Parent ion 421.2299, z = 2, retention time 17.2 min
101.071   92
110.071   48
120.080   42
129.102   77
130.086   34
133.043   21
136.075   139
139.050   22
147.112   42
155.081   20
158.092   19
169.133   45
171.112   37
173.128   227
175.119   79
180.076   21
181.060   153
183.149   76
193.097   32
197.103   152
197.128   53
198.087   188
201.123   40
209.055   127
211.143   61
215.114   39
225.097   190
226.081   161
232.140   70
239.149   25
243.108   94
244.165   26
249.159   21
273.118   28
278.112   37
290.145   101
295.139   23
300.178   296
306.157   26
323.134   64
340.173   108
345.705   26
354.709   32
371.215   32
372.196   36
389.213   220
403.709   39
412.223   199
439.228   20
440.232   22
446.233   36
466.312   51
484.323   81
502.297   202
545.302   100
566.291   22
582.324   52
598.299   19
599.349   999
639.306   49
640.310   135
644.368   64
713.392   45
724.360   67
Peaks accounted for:
599.349 y5
300.178 y5²⁺
389.213 y3
502.297 y4
412.223 prec-H2O²⁺
225.097 b2-H2O
226.081 b2-NH3
290.145 y2
243.108 b2
101.071 a1
183.149 internal-PL-CO
323.134 b3-NH3
211.143 internal-PL
582.324 y5-NH3
466.312 internal-PLVR
713.392 y6
215.114 a2
354.709 b6²⁺
273.118 y2-NH3
345.705 b6-H2O²⁺
Candidate sequences:
1. QNPLVRD, 99%
Chemical formula: C35H60N12O12 | Cleavages seen: 6 of 6 | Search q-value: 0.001 | Protein: Clathrin light chain (LOC116291956, A0A6P8HQW3)

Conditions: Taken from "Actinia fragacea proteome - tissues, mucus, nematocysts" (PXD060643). Source species: Actinia fragacea. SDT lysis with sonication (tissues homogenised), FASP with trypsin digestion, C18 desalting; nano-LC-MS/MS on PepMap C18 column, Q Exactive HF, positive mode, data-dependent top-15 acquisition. Proteolytic enzyme: trypsin. The peptide ions were fragmented by HCD; the mass spectrometer was Q Exactive HF.